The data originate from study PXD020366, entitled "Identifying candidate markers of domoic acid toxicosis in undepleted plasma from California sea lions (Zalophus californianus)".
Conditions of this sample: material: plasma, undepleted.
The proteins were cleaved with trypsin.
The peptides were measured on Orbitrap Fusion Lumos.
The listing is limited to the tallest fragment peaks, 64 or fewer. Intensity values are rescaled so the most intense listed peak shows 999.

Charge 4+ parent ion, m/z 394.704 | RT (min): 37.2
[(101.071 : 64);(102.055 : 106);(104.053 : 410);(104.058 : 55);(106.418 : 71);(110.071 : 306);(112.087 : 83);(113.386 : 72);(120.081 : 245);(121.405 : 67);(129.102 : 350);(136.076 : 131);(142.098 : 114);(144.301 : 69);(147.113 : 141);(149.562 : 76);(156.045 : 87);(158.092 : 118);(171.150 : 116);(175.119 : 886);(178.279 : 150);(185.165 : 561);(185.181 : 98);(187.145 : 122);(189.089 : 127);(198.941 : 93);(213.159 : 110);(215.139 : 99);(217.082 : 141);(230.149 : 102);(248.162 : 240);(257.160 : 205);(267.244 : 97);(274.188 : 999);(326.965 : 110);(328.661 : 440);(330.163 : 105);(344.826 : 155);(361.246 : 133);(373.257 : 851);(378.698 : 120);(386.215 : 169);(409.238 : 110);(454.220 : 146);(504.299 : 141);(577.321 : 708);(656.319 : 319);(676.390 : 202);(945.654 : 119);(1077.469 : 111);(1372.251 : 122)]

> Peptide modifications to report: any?
No, nothing to report.

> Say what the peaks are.
mz,ion
101.071,Imm-Q
102.055,Imm-E
104.053,Imm-M
110.071,Imm-H
112.087,Imm-R-NH3
120.081,b2-H2O^2
158.092,y1-NH3
175.119,y1
189.089,internal-TS
217.082,internal-SE
257.160,b2
274.188,y2
328.661,b5^2
373.257,y3
504.299,y4
656.319,b5

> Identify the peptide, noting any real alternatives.
KQDFHVTSEMVVR
Confidence: high, 99%
Also possible: none

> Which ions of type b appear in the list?
b2 and b5.